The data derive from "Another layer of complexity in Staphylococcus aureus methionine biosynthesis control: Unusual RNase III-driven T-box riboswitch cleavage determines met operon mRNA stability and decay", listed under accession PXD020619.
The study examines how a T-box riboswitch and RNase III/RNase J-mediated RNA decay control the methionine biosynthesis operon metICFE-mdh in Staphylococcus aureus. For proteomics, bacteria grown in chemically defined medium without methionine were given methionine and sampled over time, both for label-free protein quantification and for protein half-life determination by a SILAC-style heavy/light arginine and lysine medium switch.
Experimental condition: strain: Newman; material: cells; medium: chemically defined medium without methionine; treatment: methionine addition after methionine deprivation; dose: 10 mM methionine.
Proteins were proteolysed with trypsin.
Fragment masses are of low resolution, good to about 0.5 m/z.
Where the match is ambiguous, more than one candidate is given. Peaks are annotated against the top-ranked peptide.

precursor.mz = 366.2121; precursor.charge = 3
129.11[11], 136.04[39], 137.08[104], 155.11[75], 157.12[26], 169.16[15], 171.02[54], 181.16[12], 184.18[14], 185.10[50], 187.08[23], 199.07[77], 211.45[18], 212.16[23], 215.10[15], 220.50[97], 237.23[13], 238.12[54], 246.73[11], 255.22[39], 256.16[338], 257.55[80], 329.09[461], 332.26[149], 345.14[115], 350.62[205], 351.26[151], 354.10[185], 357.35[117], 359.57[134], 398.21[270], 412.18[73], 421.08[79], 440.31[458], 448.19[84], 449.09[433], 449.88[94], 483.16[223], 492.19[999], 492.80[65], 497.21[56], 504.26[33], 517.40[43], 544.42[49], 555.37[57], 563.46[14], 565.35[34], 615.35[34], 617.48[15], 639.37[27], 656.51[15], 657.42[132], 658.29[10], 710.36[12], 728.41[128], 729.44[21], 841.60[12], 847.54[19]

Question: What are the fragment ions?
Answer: immonium Y (136.04); y1-H2O (137.08); y1 (155.11); y3^2 (185.10); y4^2 (220.50); y2-H2O (238.12); y2 (256.16); b5^2 (329.09); y6-H2O^2 (350.62); a3 or y3-H2O (351.26); y6^2 (359.57); y4 (440.31); y8^2 (492.19); y5 (555.37); b5-H2O (639.37); b5 (657.42); b5 13C (658.29); b6 (728.41); b6 13C (729.44)

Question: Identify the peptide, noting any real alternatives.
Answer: {"IK(+8.01)EYDALTK(+8.01)": "99%"}